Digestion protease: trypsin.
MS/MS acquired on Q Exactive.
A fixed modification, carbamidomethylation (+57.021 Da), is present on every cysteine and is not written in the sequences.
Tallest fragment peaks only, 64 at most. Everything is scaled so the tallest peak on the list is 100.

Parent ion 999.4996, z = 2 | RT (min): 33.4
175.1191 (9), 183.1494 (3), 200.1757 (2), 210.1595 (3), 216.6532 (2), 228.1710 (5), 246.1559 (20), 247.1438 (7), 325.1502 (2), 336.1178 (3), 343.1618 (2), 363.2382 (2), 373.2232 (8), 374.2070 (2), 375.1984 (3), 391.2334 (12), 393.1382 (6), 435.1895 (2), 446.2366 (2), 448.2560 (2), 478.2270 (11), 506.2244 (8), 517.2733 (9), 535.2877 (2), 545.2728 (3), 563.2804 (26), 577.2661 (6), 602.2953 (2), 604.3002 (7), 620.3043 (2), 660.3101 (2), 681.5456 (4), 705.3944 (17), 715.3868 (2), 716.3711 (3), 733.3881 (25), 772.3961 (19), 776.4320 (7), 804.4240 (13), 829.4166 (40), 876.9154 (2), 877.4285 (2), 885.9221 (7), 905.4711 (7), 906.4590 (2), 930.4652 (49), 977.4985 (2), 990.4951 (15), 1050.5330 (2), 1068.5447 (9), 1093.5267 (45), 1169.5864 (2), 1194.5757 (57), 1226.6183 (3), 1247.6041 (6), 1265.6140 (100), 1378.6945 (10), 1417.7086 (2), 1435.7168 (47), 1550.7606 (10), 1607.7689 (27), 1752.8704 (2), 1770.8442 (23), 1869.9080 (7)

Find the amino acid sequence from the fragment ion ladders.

A neutral mass of 1996.985 Da follows from the precursor at m/z 999.4996 with charge 2+.

Stepping through the y ions from the C-terminus, beginning from water plus a proton (19.018):
y1 175.1191: +156.1013 = R
y2 246.1559: +71.0368 = A
y3 375.1984: +129.0425 = E
y4 446.2366: +71.0382 = A
y5 517.2733: +71.0367 = A
y6 604.3002: +87.0269 = S
y8 772.3961: +168.0959 = possibly A + P
y9 829.4166: +57.0205 = G
y10 930.4652: +101.0486 = T
y11 1093.5267: +163.0615 = Y
y12 1194.5757: +101.0490 = T
y13 1265.6140: +71.0383 = A
y14 1378.6945: +113.0805 = L/I
y15 1435.7168: +57.0223 = G
y16 1550.7606: +115.0438 = D
y17 1607.7689: +57.0083 = G
y18 1770.8442: +163.0753 = Y
y19 1869.9080: +99.0638 = V
MH+ exceeds the last y ion by 128.08, corresponding to K

The b ions, taken from the N-terminus, build up from a proton (1.007):
b2 228.1710: +227.1637 = possibly K + V
b3 391.2334: +163.0624 = Y
b4 448.2560: +57.0226 = G
b5 563.2804: +115.0244 = D
b6 620.3043: +57.0239 = G
b7 733.3881: +113.0838 = L/I
b8 804.4240: +71.0359 = A
b9 905.4711: +101.0471 = T
b10 1068.5447: +163.0736 = Y
b11 1169.5864: +101.0417 = T
b12 1226.6183: +57.0319 = G

These singly charged ions give only part of the sequence: KVYGDGLATYTG[168.0959 Da]SAAEAR. L is written for L/I.

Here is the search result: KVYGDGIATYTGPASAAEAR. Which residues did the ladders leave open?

PA weighs 168.090, for the gap of 168.0959.
Its calculated mass is 1996.985 Da, and the precursor gives 1996.985.

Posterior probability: 0.99
Ion assignments: 175.1191 (y1); 200.1757 (a2); 210.1595 (b2-H2O); 228.1710 (b2); 246.1559 (y2); 336.1178 (internal-YGD); 343.1618 (internal-GDGI); 363.2382 (a3); 373.2232 (b3-H2O); 374.2070 (b3-NH3); 375.1984 (y3); 391.2334 (b3); 393.1382 (internal-YGDG); 435.1895 (internal-VYGD); 446.2366 (y4); 448.2560 (b4); 517.2733 (y5); 535.2877 (a5); 545.2728 (b5-H2O); 563.2804 (b5); 602.2953 (b6-H2O); 604.3002 (y6); 620.3043 (b6); 705.3944 (a7); 733.3881 (b7); 772.3961 (y8); 776.4320 (a8); 804.4240 (b8); 829.4166 (y9); 885.9221 (y18++); 905.4711 (b9); 930.4652 (y10); 990.4951 (precursor-H2O++); 1050.5330 (b10-H2O); 1068.5447 (b10); 1093.5267 (y11); 1169.5864 (b11); 1194.5757 (y12); 1226.6183 (b12); 1247.6041 (y13-H2O); 1265.6140 (y13); 1378.6945 (y14); 1417.7086 (y15-H2O); 1435.7168 (y15); 1550.7606 (y16); 1607.7689 (y17); 1770.8442 (y18); 1869.9080 (y19)